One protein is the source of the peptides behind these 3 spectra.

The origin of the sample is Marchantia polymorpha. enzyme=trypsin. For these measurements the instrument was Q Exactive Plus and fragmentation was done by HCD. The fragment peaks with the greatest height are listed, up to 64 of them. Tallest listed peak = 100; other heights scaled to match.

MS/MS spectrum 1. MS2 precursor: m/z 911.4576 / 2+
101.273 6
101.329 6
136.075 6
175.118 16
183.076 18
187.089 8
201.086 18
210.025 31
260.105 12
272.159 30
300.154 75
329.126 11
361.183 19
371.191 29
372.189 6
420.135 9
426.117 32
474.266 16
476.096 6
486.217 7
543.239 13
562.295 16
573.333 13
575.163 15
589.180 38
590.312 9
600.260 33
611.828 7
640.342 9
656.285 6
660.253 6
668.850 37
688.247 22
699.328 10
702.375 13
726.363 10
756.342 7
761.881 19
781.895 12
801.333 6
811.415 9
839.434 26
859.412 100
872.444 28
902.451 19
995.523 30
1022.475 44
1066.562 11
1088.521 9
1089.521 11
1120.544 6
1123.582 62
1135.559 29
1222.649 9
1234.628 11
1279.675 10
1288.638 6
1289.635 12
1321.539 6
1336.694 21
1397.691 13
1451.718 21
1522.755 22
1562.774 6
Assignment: [+42.0106]-SAVADGGVGAGVHEVLGER (near certain)
Explained peaks: 300.154 (b3); 1123.582 (y11); 668.850 (y14^2+); 600.260 (b7); 995.523 (y9); 272.159 (a3); 371.191 (b4); 839.434 (y7); 1522.755 (y16); 1451.718 (y15); 1336.694 (y14); 761.881 (y16^2+); 902.451 (precursor-H2O^2+); 361.183 (y3); 201.086 (b2); 183.076 (b2-H2O); 175.118 (y1); 474.266 (y4); 562.295 (y11^2+); 573.333 (y5); 543.239 (b6); 702.375 (y6); 1066.562 (y10); 1279.675 (y13); 726.363 (y15^2+); 699.328 (b8); 640.342 (y13^2+); 1222.649 (y12); 811.415 (y17^2+); 611.828 (y12^2+); 486.217 (b5); 756.342 (b9); 1120.544 (b13)

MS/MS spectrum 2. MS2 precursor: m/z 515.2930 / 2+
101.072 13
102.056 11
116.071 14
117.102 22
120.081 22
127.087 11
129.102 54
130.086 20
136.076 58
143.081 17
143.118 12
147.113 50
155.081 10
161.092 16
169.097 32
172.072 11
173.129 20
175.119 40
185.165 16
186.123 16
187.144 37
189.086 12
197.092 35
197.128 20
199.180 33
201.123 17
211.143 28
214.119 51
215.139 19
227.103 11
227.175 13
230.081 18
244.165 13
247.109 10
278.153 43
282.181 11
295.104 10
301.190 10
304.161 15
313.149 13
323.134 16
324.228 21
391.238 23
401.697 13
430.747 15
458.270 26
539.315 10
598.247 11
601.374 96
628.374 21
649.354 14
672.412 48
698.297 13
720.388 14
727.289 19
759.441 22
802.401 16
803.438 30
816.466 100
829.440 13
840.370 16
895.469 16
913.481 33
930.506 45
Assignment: VNGSAPLIMK (near certain)
Explained peaks: 816.466 (y8); 601.374 (y5); 129.102 (y1-H2O); 214.119 (b2); 147.113 (y1); 672.412 (y6); 930.506 (y9); 278.153 (y2); 197.092 (b2-NH3); 913.481 (y9-NH3); 391.238 (y3); 759.441 (y7); 324.228 (internal-PLI); 130.086 (y1-NH3); 186.123 (a2); 313.149 (internal-GSAP); 282.181 (internal-APL); 301.190 (y5^2+)

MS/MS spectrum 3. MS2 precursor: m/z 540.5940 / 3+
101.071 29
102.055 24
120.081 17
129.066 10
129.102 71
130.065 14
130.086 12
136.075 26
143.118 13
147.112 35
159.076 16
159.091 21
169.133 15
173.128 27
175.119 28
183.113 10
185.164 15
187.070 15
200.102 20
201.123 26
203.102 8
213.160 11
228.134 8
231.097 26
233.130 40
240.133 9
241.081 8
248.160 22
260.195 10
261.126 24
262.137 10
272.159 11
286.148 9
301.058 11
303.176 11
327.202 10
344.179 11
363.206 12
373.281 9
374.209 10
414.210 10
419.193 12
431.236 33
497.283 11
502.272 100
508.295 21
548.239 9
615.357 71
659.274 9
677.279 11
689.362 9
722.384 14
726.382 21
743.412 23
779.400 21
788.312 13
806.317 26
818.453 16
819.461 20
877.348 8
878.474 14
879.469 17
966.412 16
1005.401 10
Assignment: SALM[+15.9949]EEEAQLAQQR (near certain)
Explained peaks: 502.272 (y4); 615.357 (y5); 431.236 (y3); 101.071 (immonium Q); 175.119 (y1); 806.317 (b7); 102.055 (immonium E); 743.412 (y6); 726.382 (y6-NH3); 159.076 (b2); 788.312 (b7-H2O); 419.193 (b4); 677.279 (b6); 303.176 (y2); 272.159 (b3); 414.210 (y3-NH3); 1005.401 (b9); 659.274 (b6-H2O); 286.148 (y2-NH3); 548.239 (b5); 877.348 (b8)

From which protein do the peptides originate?
ABC transporter domain-containing protein (AXG93_4201s1400, A0A176WB83).

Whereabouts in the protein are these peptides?
SAVADGGVGAGVHEVLGER (2-20), SALMEEEAQLAQQR (263-276), VNGSAPLIMK (289-298).

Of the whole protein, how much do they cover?
Out of 742 residues, 43; that is 6%.